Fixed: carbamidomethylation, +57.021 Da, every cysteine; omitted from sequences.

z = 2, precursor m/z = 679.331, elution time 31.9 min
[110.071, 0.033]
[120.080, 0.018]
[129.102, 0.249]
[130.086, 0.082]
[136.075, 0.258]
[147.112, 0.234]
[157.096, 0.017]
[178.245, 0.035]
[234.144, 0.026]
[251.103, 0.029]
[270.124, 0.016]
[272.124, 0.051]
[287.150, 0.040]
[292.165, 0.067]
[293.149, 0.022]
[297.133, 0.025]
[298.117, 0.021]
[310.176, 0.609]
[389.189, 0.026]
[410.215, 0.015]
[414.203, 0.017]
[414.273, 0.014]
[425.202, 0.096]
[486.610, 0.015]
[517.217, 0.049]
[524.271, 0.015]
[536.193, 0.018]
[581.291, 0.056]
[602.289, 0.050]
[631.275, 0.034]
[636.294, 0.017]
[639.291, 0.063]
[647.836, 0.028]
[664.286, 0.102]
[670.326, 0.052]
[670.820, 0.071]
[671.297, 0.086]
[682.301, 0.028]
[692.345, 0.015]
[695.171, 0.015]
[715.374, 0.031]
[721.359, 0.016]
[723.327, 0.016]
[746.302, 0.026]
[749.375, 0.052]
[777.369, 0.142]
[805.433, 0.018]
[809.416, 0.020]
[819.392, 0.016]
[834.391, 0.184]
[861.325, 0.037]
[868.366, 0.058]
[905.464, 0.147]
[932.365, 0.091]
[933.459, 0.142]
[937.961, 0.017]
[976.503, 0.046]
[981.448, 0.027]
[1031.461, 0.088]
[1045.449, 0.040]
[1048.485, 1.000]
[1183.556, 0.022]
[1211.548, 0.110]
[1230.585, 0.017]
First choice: RACEFLGVDYK, near certain, 99%
Modifications: only the fixed ones
Elemental formula: C60H92N16O18S
Monoisotopic mass: 1356.6496 Da
Protein match: Acetate kinase (ackA, A0A1P8JJ29)
Species: Prevotella intermedia
Identified fragments:
imm(F)	120.080
y1-H2O	129.102
y1-NH3	130.086
imm(Y)	136.075
y1	147.112
int. GV	157.096
int. GVD	272.124
y2-H2O	292.165
y2-NH3	293.149
y2	310.176
b6²⁺	389.189
y3	425.202
b4	517.217
y4	524.271
y5	581.291
a5	636.294
b5	664.286
precursor-H2O²⁺	670.326
precursor-NH3²⁺	670.820
a6	749.375
b6	777.369
b7	834.391
a8	905.464
b8	933.459
b9-NH3	1031.461
b9	1048.485
a10	1183.556
b10	1211.548
Probable second peptide in the scan: QWIADDSYM[Oxidation]SK (2+, m/z 680.30): y2 234.144, y5 631.275, y6 746.302, y7 861.325, y8 932.365, y9 1045.449

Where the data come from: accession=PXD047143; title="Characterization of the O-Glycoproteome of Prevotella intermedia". The sample analysed here came from Prevotella intermedia ATCC 25611 = DSM 20706. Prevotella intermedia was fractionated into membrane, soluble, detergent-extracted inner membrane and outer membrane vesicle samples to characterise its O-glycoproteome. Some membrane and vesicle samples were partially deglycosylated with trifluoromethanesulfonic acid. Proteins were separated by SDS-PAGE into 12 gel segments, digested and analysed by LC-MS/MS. The sample: strain: ATCC 25611. Proteolysis: trypsin. These spectra were measured on Orbitrap Fusion Lumos.